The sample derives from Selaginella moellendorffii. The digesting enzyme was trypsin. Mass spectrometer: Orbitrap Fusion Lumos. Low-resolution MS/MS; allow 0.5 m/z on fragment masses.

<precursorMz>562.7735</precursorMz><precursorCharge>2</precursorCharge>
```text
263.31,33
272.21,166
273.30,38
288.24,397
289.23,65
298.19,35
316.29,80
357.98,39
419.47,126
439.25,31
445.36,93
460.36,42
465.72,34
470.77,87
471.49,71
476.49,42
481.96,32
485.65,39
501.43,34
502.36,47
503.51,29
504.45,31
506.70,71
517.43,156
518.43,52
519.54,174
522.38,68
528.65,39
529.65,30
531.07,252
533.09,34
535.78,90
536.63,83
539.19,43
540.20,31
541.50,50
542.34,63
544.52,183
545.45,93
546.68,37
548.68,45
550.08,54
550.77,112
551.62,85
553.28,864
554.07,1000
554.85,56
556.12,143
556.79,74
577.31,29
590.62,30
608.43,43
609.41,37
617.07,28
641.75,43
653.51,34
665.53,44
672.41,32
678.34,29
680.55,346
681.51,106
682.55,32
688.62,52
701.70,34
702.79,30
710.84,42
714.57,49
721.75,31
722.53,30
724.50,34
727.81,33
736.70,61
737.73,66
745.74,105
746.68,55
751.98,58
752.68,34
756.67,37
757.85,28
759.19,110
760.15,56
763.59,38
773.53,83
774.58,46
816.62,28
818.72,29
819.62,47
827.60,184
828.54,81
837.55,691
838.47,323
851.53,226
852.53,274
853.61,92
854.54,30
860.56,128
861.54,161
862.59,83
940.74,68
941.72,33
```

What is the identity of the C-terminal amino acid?
It is arginine (R).

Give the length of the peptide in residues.
Length: 10 residues.

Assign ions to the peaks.
288.24 (y_2 +LR), 460.36 (y_4 +GD), 517.43 (y_5 +G), 680.55 (y_6 +Y), 827.60 (y_7 +M(ox)), 519.54 (y_9++ +PL), 445.36 (b_4), 608.43 (b_5 +Y), 665.53 (b_6 +G), 837.55 (b_8 +GD), 554.07 (precursor-H2O++), 518.43 (y_5 13C), 681.51 (y_6 13C), 828.54 (y_7 13C), 838.47 (b_8 13C)

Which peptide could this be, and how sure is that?
SPLM(ox)YGGDLR (very strong)

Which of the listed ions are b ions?
b4, b5, b6 and b8.

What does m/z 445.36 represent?
That's b_4 at m/z 445.36, in other words the first 4 residues (SPLM), charge 1+.

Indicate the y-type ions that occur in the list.
y2, y4, y5, y6, y7 and y9.